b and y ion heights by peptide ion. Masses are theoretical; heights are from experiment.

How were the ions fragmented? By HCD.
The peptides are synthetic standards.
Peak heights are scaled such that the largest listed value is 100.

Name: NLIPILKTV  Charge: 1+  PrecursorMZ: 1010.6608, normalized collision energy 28
228.134; 16 [b2]
341.218; 30 [b3]
347.229; 10 [y3]
438.271; 8 [b4]
460.313; 13 [y4]
551.355; 10 [b5]
664.439; 10 [b6]
670.450; 100 [y6]
783.534; 5 [y7]
893.582; 18 [b8]

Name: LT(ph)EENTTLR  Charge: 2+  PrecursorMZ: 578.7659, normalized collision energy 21
175.119; 19 [y1]
288.203; 11 [y2]
295.105; 42 [b2]
389.251; 25 [y3]
424.148; 7 [b3]
431.717; 5 [y7²⁺]
490.298; 24 [y4]
522.224; 4 [y8²⁺]
553.191; 15 [b4]
604.341; 52 [y5]
667.233; 6 [b5]
733.384; 65 [y6]
768.281; 3 [b6]
862.427; 100 [y7]
1043.441; 34 [y8]

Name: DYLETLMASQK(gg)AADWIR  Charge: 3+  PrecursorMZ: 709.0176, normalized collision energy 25
175.119; 22 [y1]
279.098; 79 [b2]
288.203; 11 [y2]
392.182; 30 [b3]
474.282; 14 [y3]
487.264; 11 [y7²⁺]
521.224; 12 [b4]
551.294; 7 [y8²⁺]
589.309; 16 [y4]
594.810; 20 [y9²⁺]
622.272; 8 [b5]
630.328; 22 [y10²⁺]
660.346; 26 [y5]
695.848; 42 [y11²⁺]
731.383; 32 [y6]
735.356; 7 [b6]
752.390; 33 [y12²⁺]
802.914; 78 [y13²⁺]
867.436; 100 [y14²⁺]
923.978; 84 [y15²⁺]
973.521; 12 [y7]
1101.580; 17 [y8]
1188.612; 15 [y9]
1259.649; 10 [y10]

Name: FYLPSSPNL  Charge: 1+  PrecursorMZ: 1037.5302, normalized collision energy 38
132.102; 1 [y1]
246.145; 31 [y2]
311.139; 45 [b2]
343.198; 100 [y3]
424.223; 2 [b3]
430.230; 18 [y4]
521.276; 1 [b4]
614.314; 12 [y6]
727.398; 1 [y7]

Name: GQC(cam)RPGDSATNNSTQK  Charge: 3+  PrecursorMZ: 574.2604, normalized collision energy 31
147.113; 7 [y1]
186.087; 28 [b2]
251.613; 1 [b4²⁺]
275.171; 7 [y2]
346.118; 3 [b3]
346.172; 1 [y6²⁺]
376.219; 8 [y3]
386.164; 3 [b7²⁺]
396.696; 6 [y7²⁺]
429.680; 9 [b8²⁺]
463.251; 13 [y4]
465.198; 12 [b9²⁺]
502.219; 12 [b4]
515.722; 5 [b10²⁺]
577.294; 19 [y5]
610.281; 5 [y12²⁺]
629.765; 1 [b12²⁺]
656.293; 4 [b6]
688.332; 10 [y13²⁺]
691.337; 34 [y6]
768.347; 100 [y14²⁺]
771.320; 16 [b7]
792.385; 41 [y7]
858.352; 9 [b8]
863.422; 9 [y8]
929.389; 15 [b9]
950.454; 8 [y9]
1030.437; 3 [b10]
1122.502; 1 [y11]
1144.480; 2 [b11]
1219.555; 4 [y12]

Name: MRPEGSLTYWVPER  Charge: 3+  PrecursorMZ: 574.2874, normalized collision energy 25
175.119; 10 [y1]
201.111; 7 [y3²⁺]
250.645; 4 [y4²⁺]
288.149; 4 [b2]
304.162; 1 [y2]
329.652; 2 [b6²⁺]
343.685; 8 [y5²⁺]
386.195; 4 [b7²⁺]
401.214; 97 [y3]
425.216; 10 [y6²⁺]
436.718; 25 [b8²⁺]
475.740; 1 [y7²⁺]
500.283; 64 [y4]
514.244; 2 [b4]
518.250; 6 [b9²⁺]
571.266; 1 [b5]
604.309; 2 [y10²⁺]
611.290; 19 [b10²⁺]
658.298; 15 [b6]
660.824; 7 [b11²⁺]
668.830; 1 [y11²⁺]
686.362; 100 [y5]
717.357; 1 [y12²⁺]
771.382; 27 [b7]
795.407; 4 [y13²⁺]
849.425; 35 [y6]
872.429; 35 [b8]
950.473; 12 [y7]
1035.493; 34 [b9]
1221.572; 9 [b10]
1320.641; 2 [b11]

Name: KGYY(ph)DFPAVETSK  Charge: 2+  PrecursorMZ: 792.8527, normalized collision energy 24
147.113; 22 [y1]
186.124; 5 [b2]
234.145; 31 [y2]
335.193; 62 [y3]
349.187; 6 [b3]
464.235; 83 [y4]
563.304; 25 [y5]
592.217; 8 [b4]
625.760; 12 [b10²⁺]
676.284; 9 [b11²⁺]
700.294; 45 [y11²⁺]
707.244; 84 [b5]
728.805; 70 [y12²⁺]
731.393; 100 [y7]
854.312; 65 [b6]
878.462; 93 [y8]
993.489; 9 [y9]
1022.402; 32 [b8]
1121.470; 78 [b9]
1236.518; 9 [y10]
1250.513; 60 [b10]
1351.561; 17 [b11]
1399.582; 8 [y11]
1438.593; 12 [b12]
1456.603; 81 [y12]

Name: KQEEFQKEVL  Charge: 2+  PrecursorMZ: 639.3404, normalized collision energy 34
132.102; 29 [y1]
231.170; 39 [y2]
257.161; 34 [b2]
386.203; 26 [b3]
459.738; 5 [b7²⁺]
488.308; 24 [y4]
515.246; 71 [b4]
524.259; 100 [b8²⁺]
573.793; 50 [b9²⁺]
616.366; 5 [y5]
662.314; 37 [b5]
790.373; 53 [b6]
918.468; 21 [b7]
1021.520; 5 [y8]
1047.510; 11 [b8]
1149.579; 5 [y9]

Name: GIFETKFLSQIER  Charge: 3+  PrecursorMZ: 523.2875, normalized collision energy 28
171.113; 11 [b2]
175.119; 5 [y1]
273.156; 2 [y4²⁺]
304.162; 5 [y2]
316.672; 2 [y5²⁺]
318.181; 3 [b3]
417.246; 10 [y3]
510.795; 8 [y8²⁺]
545.304; 7 [y4]
561.319; 31 [y9²⁺]
625.841; 20 [y10²⁺]
632.336; 20 [y5]
676.366; 2 [b6]
699.375; 100 [y11²⁺]
745.420; 10 [y6]
823.435; 4 [b7]
892.489; 15 [y7]
936.519; 1 [b8]
1020.584; 2 [y8]
1121.631; 1 [y9]